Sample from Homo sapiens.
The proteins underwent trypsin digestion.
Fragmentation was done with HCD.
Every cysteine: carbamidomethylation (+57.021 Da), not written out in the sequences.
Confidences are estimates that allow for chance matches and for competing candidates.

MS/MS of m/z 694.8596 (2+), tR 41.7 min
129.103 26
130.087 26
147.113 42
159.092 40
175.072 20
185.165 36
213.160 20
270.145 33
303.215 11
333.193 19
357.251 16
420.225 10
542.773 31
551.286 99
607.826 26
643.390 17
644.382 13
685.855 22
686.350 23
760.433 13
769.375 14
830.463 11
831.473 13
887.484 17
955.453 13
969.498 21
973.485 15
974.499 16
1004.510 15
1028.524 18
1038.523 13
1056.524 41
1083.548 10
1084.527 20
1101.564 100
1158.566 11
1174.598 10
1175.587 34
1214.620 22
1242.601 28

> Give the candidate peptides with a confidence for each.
{"SSLPWRQNSWK": "99%"}

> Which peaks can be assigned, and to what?
y8 = 1101.564; y8++ = 551.286; y1 = 147.113; b9 = 1056.524; Imm-W = 159.092; b3-H2O = 270.145; y8-NH3++ = 542.773; b10 = 1242.601; y1-H2O = 129.103; y9++ = 607.826; y1-NH3 = 130.087; precursor-NH3++ = 686.350; precursor-H2O++ = 685.855; b8 = 969.498; y8-NH3 = 1084.527; b2 = 175.072; y2 = 333.193; y7 = 1004.510; internal PWRQNS = 769.375; b9-H2O = 1038.523; y3 = 420.225; y8-H2O = 1083.548

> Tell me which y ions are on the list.
y1, y2, y3, y7, y8 and y9.